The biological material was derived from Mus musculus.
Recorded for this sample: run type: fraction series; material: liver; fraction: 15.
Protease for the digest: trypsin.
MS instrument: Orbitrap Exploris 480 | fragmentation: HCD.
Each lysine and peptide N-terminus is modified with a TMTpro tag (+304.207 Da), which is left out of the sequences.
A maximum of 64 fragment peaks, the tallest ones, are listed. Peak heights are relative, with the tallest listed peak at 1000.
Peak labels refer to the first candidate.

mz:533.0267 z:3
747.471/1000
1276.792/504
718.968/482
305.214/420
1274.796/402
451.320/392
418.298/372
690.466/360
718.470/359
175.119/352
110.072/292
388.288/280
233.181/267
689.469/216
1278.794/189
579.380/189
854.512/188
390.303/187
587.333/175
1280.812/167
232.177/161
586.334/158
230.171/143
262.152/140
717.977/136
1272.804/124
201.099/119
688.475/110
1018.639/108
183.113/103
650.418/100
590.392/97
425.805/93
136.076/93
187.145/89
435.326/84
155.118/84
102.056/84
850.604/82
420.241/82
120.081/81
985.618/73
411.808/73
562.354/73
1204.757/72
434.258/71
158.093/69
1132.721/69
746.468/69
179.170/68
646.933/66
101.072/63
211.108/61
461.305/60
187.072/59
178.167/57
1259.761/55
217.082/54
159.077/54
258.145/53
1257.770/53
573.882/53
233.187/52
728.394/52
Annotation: 451.320 [y(1)+ +K]; 579.380 [y(3)+ +AG]; 747.471 [y(5)+ +AP]; 590.392 [y(6)++ +K]; 418.298 [b(1)+ +L]; 850.604 [b(2)+ +K]; 425.805 [b(2)++]; 573.882 [b(6)++]; 562.354 [y(3)-NH3+]; 390.303 [a(1)+]; 305.214 [whole tag]
Top hit: LKAPAGK
ID confidence: moderate, 75%
Other possibilities: LKPAAGK (very weak, 10%)
Observed mass: 1596.058 Da